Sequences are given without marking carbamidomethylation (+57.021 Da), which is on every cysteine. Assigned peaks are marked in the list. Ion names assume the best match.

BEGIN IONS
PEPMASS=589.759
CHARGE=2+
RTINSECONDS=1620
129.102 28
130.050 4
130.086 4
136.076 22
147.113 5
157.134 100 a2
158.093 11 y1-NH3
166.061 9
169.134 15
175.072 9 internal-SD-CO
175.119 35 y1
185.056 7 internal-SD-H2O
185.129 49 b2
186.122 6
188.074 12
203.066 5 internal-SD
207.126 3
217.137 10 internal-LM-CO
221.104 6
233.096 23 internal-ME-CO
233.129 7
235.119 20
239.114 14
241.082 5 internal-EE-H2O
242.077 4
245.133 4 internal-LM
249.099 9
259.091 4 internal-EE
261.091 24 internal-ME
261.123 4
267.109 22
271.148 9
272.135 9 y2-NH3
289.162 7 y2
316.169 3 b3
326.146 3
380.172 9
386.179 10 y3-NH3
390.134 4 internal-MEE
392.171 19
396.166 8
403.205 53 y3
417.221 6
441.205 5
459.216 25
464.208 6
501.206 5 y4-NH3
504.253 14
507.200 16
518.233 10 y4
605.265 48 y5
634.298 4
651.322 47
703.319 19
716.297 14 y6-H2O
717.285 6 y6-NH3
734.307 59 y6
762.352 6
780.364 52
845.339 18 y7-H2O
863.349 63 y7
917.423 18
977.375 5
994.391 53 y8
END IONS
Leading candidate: ALMEESDNNR, 99%
PTMs: none | Molecular formula: C45H75N15O20S | Theoretical neutral mass: 1177.5034 Da | Cleavages seen: 8 of 9 | Residues whose order the peaks leave open: A1-L2
Likely co-fragmented peptide: YPHEFSGGQR [z=2] - b2 261.123, y4 417.221, y5 504.253, y6 651.322, y7 780.364, y8 917.423

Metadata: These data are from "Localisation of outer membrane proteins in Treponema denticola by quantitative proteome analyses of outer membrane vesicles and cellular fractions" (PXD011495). Sample from Treponema denticola ATCC 35405. Conditions of this sample: strain: ATCC 35405. Proteins were cut into peptides with trypsin. Peptides were fragmented with HCD and the spectra were recorded on Q Exactive.